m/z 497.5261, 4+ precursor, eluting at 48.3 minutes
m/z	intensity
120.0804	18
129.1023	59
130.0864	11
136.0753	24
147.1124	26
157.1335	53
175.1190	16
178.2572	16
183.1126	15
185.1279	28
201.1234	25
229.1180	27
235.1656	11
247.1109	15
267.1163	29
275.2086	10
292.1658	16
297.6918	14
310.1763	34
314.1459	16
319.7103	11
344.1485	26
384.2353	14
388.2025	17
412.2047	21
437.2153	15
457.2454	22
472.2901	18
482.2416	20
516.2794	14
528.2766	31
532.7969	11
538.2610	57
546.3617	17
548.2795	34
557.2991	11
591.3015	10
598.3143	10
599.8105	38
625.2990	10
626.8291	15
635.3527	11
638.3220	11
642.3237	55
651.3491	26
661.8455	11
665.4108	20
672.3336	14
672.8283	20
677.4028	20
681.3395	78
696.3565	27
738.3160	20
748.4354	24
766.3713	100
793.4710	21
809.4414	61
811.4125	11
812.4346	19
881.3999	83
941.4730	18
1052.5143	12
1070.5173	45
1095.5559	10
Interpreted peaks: 147.1124 [y(1)], 275.2086 [y(2)], 546.3617 [y(5)], 677.4028 [y(6)], 1095.5559 [y(10)], 548.2795 [y(10)^2+], 661.8455 [y(13)^2+], 384.2353 [b(3)], 297.6918 [b(5)^2+], 665.4108 [b(6)], 793.4710 [b(8)], 532.7969 [b(11)^2+], 129.1023 [y(1)-18], 130.0864 [y(1)-17], 516.2794 [y(10)-64^2+]
Sequences that fit:
- LNRLPAAGVGDM(ox)VMATVKK - 0.75
- LNRLPAAGVGDMVM(ox)ATVKK - 0.10
These differ only in where the modification sits.
Protein match: Large ribosomal subunit protein uL14 (Rpl23, P62830)
Position in protein: 49-67
Taxon: Mus musculus
Measured neutral mass: 1986.075 Da

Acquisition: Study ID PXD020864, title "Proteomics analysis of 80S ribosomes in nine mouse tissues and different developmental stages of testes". Sample source (organism): Mus musculus. Sample conditions: material: liver; time: adult; extract: 80S ribosome (monosome) proteins. Proteins were cut into peptides with trypsin. Instrument: Orbitrap Fusion Lumos (fragmentation by HCD).